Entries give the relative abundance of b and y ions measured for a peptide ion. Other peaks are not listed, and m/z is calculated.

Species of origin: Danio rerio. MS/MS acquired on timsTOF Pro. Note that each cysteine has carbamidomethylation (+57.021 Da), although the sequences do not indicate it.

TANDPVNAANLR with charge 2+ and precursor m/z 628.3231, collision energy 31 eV
287.135=25 [b3]
288.203=25 [y2]
402.162=63 [b4]
402.246=60 [y3]
473.283=49 [y4]
499.215=17 [b5]
544.320=44 [y5]
598.283=40 [b6]
658.363=83 [y6]
712.326=54 [b7]
757.432=60 [y7]
783.363=5 [b8]
854.400=21 [b9]
854.484=100 [y8]
968.443=7 [b10]
969.511=30 [y9]
1083.554=11 [y10]
1154.591=13 [y11]

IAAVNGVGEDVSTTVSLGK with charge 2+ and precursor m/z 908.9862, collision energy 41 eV
204.134=27 [y2]
256.166=100 [b3]
317.218=66 [y3]
355.234=75 [b4]
404.250=64 [y4]
469.277=73 [b5]
503.319=72 [y5]
526.298=49 [b6]
604.366=37 [y6]
625.367=75 [b7]
682.388=61 [b8]
705.414=73 [y7]
792.446=66 [y8]
811.431=19 [b9]
891.515=64 [y9]
926.458=15 [b10]
1006.542=76 [y10]
1112.558=78 [b12]
1135.584=34 [y11]
1192.606=75 [y12]
1213.606=43 [b13]
1291.674=19 [y13]
1348.695=39 [y14]

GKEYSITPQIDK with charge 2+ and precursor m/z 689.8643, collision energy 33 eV
262.140=20 [y2]
315.166=28 [b3]
375.224=30 [y3]
478.230=19 [b4]
503.282=17 [y4]
565.262=7 [b5]
600.335=100 [y5]
678.346=45 [b6]
701.383=71 [y6]
779.393=32 [b7]
814.467=48 [y7]
901.499=29 [y8]
1004.505=15 [b9]
1064.562=14 [y9]
1193.605=35 [y10]

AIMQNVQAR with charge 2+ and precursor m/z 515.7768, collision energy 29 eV
316.169=9 [b3]
374.215=49 [y3]
444.228=17 [b4]
473.283=38 [y4]
558.270=11 [b5]
587.326=100 [y5]
715.385=60 [y6]
846.425=29 [y7]
856.435=3 [b8]
959.509=4 [y8]

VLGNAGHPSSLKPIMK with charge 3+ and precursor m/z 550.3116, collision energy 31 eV
278.153=53 [y2]
384.224=8 [b4]
391.237=39 [y3]
455.261=22 [b5]
488.290=8 [y4]
500.797=79 [y9++]
569.326=100 [y10++]
597.837=30 [y11++]
616.385=50 [y5]
633.355=28 [y12++]
649.342=28 [b7]
690.377=83 [y13++]
718.888=49 [y14++]
729.469=8 [y6]
746.394=46 [b8]
775.430=41 [y15++]
816.501=47 [y7]
903.533=16 [y8]
1000.586=24 [y9]
1137.645=9 [y10]
1194.666=8 [y11]
1265.703=9 [y12]

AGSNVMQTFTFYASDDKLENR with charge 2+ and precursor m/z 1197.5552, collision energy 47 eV
289.162=95 [y2]
418.204=19 [y3]
429.209=58 [b5]
531.289=44 [y4]
560.250=47 [b6]
659.383=47 [y5]
688.308=34 [b7]
774.410=80 [y6]
789.356=39 [b8]
889.437=59 [y7]
936.424=39 [b9]
976.469=100 [y8]
1047.506=73 [y9]
1210.570=41 [y10]
1505.673=31 [b14]

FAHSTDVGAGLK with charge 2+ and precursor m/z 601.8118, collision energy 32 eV
219.113=17 [b2]
260.197=13 [y2]
317.218=8 [y3]
356.172=37 [b3]
388.255=20 [y4]
443.204=22 [b4]
445.277=45 [y5]
544.251=14 [b5]
544.345=41 [y6]
659.278=17 [b6]
659.372=13 [y7]
758.347=8 [b7]
760.420=41 [y8]
815.368=23 [b8]
847.452=100 [y9]
886.405=6 [b9]
943.427=8 [b10]
984.511=15 [y10]
1055.548=7 [y11]
1056.511=6 [b11]

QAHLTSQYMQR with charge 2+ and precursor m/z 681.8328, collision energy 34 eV
303.178=12 [y2]
337.162=91 [b3]
434.218=29 [y3]
450.246=31 [b4]
551.294=18 [b5]
597.281=19 [y4]
638.326=8 [b6]
725.340=27 [y5]
766.384=16 [b7]
812.372=90 [y6]
913.420=100 [y7]
929.448=3 [b8]
1026.504=44 [y8]
1060.488=6 [b9]
1163.563=24 [y9]
1234.600=3 [y10]

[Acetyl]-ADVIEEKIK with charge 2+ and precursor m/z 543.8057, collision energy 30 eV
229.082=30 [b2]
328.150=100 [b3]
388.292=20 [y3]
441.234=9 [b4]
517.334=44 [y4]
570.277=8 [b5]
646.377=18 [y5]
759.461=53 [y6]
827.415=11 [b7]
858.529=8 [y7]
940.499=3 [b8]
973.556=15 [y8]